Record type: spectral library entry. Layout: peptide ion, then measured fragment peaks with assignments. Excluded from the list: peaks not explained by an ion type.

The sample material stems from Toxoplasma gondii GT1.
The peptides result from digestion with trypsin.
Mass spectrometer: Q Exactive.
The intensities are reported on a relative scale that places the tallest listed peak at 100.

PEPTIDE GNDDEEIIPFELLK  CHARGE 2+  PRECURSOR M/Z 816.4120
120.081: 9 imm F
129.102: 7 y1-18
147.113: 6 y1
155.045: 5 b2-17
172.071: 9 b2
270.070: 5 b3-17
287.098: 6 b3
373.280: 9 y3
374.119: 5 DEE internal
374.170: 18 PFE internal
385.097: 7 b4-17
402.124: 5 b4
487.255: 27 IPFE internal
489.147: 6 DDEE internal
502.321: 4 y4
600.339: 19 PFELL internal
642.197: 5 b6-18
643.184: 6 b6-17
660.207: 5 b6
746.442: 100 y6
756.263: 7 b7-17
773.298: 6 b7
859.527: 44 y7
972.613: 20 y8
1101.656: 17 y9
1230.702: 7 y10
1345.715: 5 y11
P(correct): 0.99

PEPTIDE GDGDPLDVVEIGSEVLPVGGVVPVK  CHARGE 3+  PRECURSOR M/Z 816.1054
169.133: 18 PV-28 internal
183.149: 4 PL-28 internal
197.128: 11 PV internal
199.071: 6 SE-18 internal
201.123: 7 LD-28 internal
211.143: 6 PL internal
217.082: 5 SE internal
229.118: 5 LD internal
254.148: 5 PVG internal
311.170: 6 PVGG internal
313.188: 5 VGGV internal
316.149: 20 SEV internal
326.171: 9 DPL internal
343.233: 34 y3
345.102: 6 b4
410.238: 23 PVGGV internal
425.235: 6 PLDV internal
426.270: 20 y9^2
442.301: 7 y4
509.307: 25 PVGGVV internal
524.308: 4 PLDVV internal
537.230: 10 b6-18
555.240: 5 b6
598.391: 5 y6
653.349: 7 PLDVVE internal
655.411: 26 y7
670.271: 8 b7
754.477: 8 y8
769.331: 18 b8
851.534: 100 y9
868.401: 10 b9
964.620: 14 y10
979.435: 5 b10-18
997.449: 17 b10
1063.689: 6 y11
1092.519: 4 b11-18
1110.523: 16 b11
1167.550: 7 b12
1365.603: 8 b14-18
1383.629: 11 b14
1482.686: 6 b15
P(correct): 0.99